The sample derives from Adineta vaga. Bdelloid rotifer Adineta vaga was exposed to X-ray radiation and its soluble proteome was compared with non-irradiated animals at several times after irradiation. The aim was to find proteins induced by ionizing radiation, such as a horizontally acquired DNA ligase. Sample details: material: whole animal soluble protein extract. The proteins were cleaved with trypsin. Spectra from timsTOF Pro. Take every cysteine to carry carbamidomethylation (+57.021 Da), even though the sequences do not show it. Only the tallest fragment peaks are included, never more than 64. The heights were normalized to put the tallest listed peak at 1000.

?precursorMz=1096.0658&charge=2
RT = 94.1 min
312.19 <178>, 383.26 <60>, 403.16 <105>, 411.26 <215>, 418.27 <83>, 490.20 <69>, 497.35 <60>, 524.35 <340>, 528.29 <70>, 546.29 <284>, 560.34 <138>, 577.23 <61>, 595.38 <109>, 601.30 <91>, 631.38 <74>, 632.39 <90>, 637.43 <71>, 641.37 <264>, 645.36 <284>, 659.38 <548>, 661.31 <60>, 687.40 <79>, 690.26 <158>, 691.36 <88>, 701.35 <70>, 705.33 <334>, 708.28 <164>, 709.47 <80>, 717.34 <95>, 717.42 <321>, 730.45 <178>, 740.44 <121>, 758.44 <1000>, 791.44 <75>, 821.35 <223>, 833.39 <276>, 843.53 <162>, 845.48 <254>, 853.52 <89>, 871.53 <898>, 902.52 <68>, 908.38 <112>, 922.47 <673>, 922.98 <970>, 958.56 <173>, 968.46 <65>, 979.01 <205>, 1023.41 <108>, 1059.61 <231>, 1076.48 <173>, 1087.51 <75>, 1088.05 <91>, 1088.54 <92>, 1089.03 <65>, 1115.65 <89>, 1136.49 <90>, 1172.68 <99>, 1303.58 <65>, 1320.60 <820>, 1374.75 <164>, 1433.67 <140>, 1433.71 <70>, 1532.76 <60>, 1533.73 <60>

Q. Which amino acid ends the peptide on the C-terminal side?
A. R, arginine.

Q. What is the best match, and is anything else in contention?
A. YALPTLVLPFGADQPFNGDR (prob. 0.99)

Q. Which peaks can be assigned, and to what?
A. 705.33 is y6, 833.39 is y7 +Q, 1076.48 is y10 +GAD, 1320.60 is y12 +PF, 1433.67 is y13 +L, 717.34 is y13++, 1532.76 is y14 +V, 922.47 is y17++ +PTL, 979.01 is y18++ +L, 546.29 is b5, 659.38 is b6 +L, 758.44 is b7 +V, 871.53 is b8 +L, 1115.65 is b10 +PF, 1172.68 is b11 +G, 1303.58 is y12-NH3, 528.29 is b5-H2O, 641.37 is b6-H2O, 740.44 is b7-H2O, 853.52 is b8-H2O, 631.38 is a6, 730.45 is a7, 843.53 is a8, 411.26 is int(PTLV), 524.35 is int(PTLVL), 922.98 is y17++ isotope

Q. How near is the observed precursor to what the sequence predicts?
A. m/z (calc) = 1096.0628; error = +2.8 ppm.

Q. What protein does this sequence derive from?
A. Uncharacterized protein (EDS130_LOCUS13816, A0A814F3X2, Adineta ricciae), residues 362 to 381 (other genes whose proteins hold it: 1).